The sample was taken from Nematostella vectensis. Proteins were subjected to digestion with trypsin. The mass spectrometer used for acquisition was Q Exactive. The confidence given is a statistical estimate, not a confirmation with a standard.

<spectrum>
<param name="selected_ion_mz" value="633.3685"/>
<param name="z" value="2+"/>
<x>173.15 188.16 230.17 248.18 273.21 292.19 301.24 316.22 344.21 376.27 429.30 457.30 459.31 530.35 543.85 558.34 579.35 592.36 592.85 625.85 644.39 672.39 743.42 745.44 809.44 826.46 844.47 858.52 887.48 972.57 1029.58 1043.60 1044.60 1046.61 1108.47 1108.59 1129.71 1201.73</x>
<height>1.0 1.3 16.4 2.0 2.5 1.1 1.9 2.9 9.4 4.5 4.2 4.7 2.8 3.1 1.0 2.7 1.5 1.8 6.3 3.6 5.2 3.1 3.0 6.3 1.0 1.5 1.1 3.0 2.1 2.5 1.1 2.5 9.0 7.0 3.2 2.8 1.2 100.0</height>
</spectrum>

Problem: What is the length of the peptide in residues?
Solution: Length: 7 residues.

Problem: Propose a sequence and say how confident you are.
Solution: (tmt)-NITNAM(ox)K(tmt), 99%

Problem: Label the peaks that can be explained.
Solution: whole tag 230.17 | b1 344.21 | y5-64 745.44 | a4 644.39 | b2 457.30 | y1 376.27 | a2 429.30 | b4 672.39 | a3 530.35 | b5 743.42 | y6-64 858.52 | a1 316.22 | y2-64 459.31 | b3 558.34 | b6-64 826.46 | y5 809.44

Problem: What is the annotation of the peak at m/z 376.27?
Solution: You are looking at y1 at m/z 376.27, which corresponds to the last residue (K), charge 1+.

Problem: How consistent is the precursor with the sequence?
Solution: Error in ppm: +0.7 (calculated m/z 633.3680).

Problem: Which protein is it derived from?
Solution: Oligomycin sensitivity conferral protein (NEMVEDRAFT_v1g94346, A7RV43), residues 204 to 210.

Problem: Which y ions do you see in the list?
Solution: y1 and y5.